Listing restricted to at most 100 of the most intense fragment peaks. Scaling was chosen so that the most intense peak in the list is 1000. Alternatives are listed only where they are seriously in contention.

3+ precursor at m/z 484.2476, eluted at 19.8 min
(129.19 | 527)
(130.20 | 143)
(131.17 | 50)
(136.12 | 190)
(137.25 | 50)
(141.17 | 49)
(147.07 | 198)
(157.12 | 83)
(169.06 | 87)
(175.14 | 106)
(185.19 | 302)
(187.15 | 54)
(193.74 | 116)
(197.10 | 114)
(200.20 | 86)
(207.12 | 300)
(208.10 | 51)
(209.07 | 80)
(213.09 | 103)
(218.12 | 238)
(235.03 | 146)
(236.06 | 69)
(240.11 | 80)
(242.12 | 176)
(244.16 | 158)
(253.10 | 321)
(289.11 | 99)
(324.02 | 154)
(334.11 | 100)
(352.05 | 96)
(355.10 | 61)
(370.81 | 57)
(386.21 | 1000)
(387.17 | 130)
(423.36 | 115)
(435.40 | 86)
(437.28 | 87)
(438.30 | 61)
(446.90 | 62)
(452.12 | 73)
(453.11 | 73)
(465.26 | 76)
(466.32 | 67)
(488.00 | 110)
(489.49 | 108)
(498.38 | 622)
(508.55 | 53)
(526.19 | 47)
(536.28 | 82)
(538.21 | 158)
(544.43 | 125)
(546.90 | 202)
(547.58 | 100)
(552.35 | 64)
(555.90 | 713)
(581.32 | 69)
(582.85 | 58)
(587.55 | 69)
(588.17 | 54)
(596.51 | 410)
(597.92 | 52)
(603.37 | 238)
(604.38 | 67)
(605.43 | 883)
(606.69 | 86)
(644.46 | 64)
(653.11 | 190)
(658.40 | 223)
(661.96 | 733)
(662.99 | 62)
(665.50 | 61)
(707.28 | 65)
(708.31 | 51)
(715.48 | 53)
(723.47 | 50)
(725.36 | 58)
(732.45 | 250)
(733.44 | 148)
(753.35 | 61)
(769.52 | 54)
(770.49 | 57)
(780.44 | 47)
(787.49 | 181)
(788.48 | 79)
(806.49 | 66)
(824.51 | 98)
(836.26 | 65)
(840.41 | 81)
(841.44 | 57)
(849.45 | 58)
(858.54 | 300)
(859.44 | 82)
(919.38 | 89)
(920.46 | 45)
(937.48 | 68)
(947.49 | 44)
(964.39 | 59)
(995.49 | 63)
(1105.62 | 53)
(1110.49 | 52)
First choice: GALVDHAENGTPAAK
Probability correct: 99%
Modifications: none
Calculated monoisotopic mass: 1449.7212 Da
Precursor mass error: -0.2 ppm
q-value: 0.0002
Observed mass: 1449.721 Da
Residues whose order the peaks leave open: G1-A2
Peak assignments:
y1	147.07
y2	218.12
y3	289.11
y4	386.21
y4^2	193.74
y5^2	244.16
y6	544.43
y7	658.40
y8	787.49
y9	858.54
y10	995.49
y10^2	498.38
y11	1110.49
y11^2	555.90
y12^2	605.43
y13^2	661.96
b3	242.12
b10	964.39
y2-18	200.20
y9-18	840.41
y11-18^2	546.90
y12-18^2	596.51
b2 or y1-18	129.19
b14^2 or y13-18^2	653.11
y4 isotope	387.17
y8 isotope	788.48
y9 isotope	859.44

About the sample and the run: Biological source: Methylorubrum extorquens PA1. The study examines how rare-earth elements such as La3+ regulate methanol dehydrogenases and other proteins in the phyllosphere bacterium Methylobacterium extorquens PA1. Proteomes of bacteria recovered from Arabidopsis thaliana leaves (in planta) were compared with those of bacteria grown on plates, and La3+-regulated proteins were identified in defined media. Sample conditions: strain: PA1; material: bacterial cells. Proteins were digested with trypsin. Fragmentation: HCD; instrument: Orbitrap Fusion. Fragment masses are of low resolution, good to about 0.5 m/z.